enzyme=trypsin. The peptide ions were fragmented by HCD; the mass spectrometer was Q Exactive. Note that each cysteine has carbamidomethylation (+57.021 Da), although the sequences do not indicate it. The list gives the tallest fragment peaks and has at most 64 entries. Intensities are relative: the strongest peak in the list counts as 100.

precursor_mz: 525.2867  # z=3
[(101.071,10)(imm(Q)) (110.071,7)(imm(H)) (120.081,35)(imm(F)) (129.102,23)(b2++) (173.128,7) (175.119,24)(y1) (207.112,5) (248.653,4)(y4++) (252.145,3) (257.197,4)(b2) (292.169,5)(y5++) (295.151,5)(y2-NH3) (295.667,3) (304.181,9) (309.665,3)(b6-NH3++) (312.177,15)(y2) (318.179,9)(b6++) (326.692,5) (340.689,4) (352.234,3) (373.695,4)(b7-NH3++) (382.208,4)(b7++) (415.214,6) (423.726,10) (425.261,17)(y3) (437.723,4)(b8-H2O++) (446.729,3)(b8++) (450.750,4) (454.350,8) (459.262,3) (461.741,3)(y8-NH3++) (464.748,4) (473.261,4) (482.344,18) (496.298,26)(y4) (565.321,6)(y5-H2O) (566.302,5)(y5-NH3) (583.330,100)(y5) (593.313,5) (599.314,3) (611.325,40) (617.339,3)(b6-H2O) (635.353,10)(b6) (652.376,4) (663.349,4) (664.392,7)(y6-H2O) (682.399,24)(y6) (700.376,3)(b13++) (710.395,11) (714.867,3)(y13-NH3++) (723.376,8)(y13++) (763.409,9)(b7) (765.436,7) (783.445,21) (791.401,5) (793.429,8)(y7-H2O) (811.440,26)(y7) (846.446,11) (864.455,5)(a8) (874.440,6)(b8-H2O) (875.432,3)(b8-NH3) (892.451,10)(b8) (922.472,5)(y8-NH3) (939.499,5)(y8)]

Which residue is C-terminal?
Arginine [R].

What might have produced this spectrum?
{"KKGSSFQT[Formyl]VSALHR": "strong, 90%"}

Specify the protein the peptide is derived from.
Myosin-6 (MYH6, P13533), residues 641 to 654; number of other genes with the same peptide: 1.